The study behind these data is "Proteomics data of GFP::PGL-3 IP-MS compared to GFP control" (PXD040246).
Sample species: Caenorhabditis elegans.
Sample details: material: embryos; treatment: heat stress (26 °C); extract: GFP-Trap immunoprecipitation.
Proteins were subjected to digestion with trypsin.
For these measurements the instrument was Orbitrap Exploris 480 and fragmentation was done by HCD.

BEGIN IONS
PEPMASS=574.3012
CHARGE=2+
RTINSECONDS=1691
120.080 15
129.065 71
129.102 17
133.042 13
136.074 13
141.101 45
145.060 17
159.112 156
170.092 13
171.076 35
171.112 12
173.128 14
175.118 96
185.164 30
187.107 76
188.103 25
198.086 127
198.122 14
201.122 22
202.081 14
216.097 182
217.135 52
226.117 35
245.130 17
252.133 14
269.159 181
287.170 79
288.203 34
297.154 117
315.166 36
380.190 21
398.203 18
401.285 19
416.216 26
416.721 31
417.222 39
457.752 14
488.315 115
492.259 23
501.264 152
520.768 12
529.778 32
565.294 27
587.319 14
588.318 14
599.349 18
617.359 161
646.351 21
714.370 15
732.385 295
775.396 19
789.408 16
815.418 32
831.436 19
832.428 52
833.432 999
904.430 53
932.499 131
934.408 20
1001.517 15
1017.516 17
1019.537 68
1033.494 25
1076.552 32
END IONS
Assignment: AGSVTDESLIR - very strong
Formula: C47H82N14O19
Monoisotopic mass: 1146.5881 Da
Share of listed intensity explained: 79%
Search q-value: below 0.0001
Protein match: Glycolipid transfer protein domain-containing protein (tag-296, A0A3P6NP42)
Residues: 186-196
Taxon: Caenorhabditis elegans
Precursor neutral mass: 1146.588 Da
What each peak is:
833.432  y7
732.385  y6
216.097  b3
617.359  y5
159.112  int(SV-CO)
501.264  y9-H2O^2
932.499  y8
198.086  b3-H2O
297.154  b4-H2O
488.315  y4
175.118  y1
287.170  a4
187.107  int(SV)
129.065  b2
1019.537  y9
417.222  y7^2
315.166  b4
288.203  y2
529.778  y10-H2O^2
1076.552  y10
815.418  y7-H2O
565.294  precursor-H2O^2
416.216  b5
188.103  a3
201.122  int(VT)
401.285  y3
599.349  y5-H2O
398.203  b5-H2O
145.060  int(GS)
1001.517  y9-H2O
714.370  y6-H2O
173.128  int(VT-CO)
457.752  y8-H2O^2